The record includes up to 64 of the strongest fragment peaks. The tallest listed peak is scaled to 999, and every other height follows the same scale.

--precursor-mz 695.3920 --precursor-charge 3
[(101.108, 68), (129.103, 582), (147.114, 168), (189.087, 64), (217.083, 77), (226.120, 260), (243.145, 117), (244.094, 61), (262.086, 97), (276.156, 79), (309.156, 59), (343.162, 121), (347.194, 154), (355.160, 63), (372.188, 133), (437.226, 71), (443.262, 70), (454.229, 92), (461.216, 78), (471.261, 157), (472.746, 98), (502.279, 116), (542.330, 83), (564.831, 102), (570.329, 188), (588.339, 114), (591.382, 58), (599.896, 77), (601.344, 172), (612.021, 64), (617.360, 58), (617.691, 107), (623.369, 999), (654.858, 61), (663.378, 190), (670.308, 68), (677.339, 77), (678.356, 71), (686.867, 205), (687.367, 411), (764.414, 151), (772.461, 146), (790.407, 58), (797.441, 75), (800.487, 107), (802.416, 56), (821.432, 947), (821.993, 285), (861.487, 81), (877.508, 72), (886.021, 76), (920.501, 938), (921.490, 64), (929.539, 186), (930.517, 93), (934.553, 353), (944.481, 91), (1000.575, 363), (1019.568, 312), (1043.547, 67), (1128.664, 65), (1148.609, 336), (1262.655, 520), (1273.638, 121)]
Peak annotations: 147.114 (y1 +K) | 599.896 (y10++) | 772.461 (y13++ +ETD) | 821.993 (y14++ +V) | 886.021 (y15++ +Q) | 934.553 (y16++ +P) | 623.369 (y16+++) | 217.083 (b2 +TD) | 670.308 (b6) | 129.103 (y1-H2O) | 591.382 (y10-NH3++) | 877.508 (y15-NH3++) | 189.087 (a2) | 101.108 (imm. K)
ID: TDPQVETDQKEKLALLKK (confidence 90%)
Calculated mass: 2083.1525 Da
Precursor mass error: +0.8 ppm
From protein: Methylmalonyl-CoA mutase (DEACI_2477, A0A8S0W3L3)
Taxon: Acididesulfobacillus acetoxydans
Precursor neutral mass: 2083.154 Da
Order taken from the database: T1-D2, T7-D8, Q9-K17
Probably co-isolated: KNEVVGYVAQAGR, 2+, precursor 695.88. Ions: 243.145 (b2) | 372.188 (b3) | 471.261 (b4) | 502.279 (y5) | 570.329 (b5) | 601.344 (y6) | 764.414 (y7) | 821.432 (y8) | 920.501 (y9) | 1019.568 (y10) | 1148.609 (y11) | 1262.655 (y12)

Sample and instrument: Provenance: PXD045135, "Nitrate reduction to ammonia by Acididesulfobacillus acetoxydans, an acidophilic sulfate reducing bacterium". The origin of the sample is Acididesulfobacillus acetoxydans. Sample details: strain: DSM 29876; material: cells; medium: anoxic basal medium with glycerol and yeast extract; time: mid-exponential phase; treatment: sulfate as electron acceptor (20 mM sulfate). Digest: trypsin. Peptides were fragmented with HCD and the spectra were recorded on Orbitrap Exploris 480.